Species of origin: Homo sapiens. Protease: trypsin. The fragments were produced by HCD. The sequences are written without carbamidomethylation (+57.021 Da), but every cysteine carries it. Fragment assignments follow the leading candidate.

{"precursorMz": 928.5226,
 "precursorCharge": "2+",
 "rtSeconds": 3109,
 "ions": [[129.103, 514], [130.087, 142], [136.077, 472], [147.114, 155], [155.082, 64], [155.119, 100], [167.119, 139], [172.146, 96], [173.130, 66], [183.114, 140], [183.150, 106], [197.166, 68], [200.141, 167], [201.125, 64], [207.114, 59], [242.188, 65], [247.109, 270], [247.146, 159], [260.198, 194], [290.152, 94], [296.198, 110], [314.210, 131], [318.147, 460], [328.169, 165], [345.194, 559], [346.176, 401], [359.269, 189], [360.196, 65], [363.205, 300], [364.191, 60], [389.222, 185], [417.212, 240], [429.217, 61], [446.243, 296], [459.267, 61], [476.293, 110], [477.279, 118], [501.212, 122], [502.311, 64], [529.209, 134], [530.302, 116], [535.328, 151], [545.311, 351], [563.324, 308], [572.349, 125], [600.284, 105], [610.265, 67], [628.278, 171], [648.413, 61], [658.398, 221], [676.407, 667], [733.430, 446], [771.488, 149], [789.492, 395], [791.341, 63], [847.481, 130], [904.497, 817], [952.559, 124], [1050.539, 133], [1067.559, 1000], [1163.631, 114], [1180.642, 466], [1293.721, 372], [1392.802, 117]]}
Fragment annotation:
- y1, 147.114
- y2, 260.198
- y3, 359.269
- y7, 733.430
- y8, 847.481
- y9, 904.497
- y10, 1067.559
- y12, 1293.721
- y13, 1392.802
- b2, 200.141
- b3, 363.205
- b5, 563.324
- b6, 676.407
- b7, 789.492
- b8, 952.559
- b11, 1180.642
- y1-H2O, 129.103
- y1-NH3, 130.087
- y2-H2O, 242.188
- y10-NH3, 1050.539
- b2-NH3, 183.114
- b3-H2O, 345.194
- b3-NH3, 346.176
- b4-H2O, 446.243
- b5-H2O, 545.311
- b6-H2O, 658.398
- b7-H2O, 771.488
- b11-NH3, 1163.631
- a2, 172.146
- a5, 535.328
- a6, 648.413
- internal-GP, 155.082
- internal-TV-CO, 173.130
- internal-TV, 201.125
- internal-TVL-H2O, 296.198
- internal-TVL, 314.210
- internal-PGY, 318.147
- internal-YTV, 364.191
- internal-PGYVL, 530.302
- immonium Y, 136.077
Assignment: KAYTVLLYGNGPGYVLK
Certainty: 0.99
Elemental formula: C89H138N20O23 | Theoretical neutral mass: 1855.0244 Da | Mass error: +3.4 ppm | Share of listed intensity explained: 79% | Backbone bonds with an ion: 13 of 16 | Stretches of unproven order: K1-A2, P12-Y14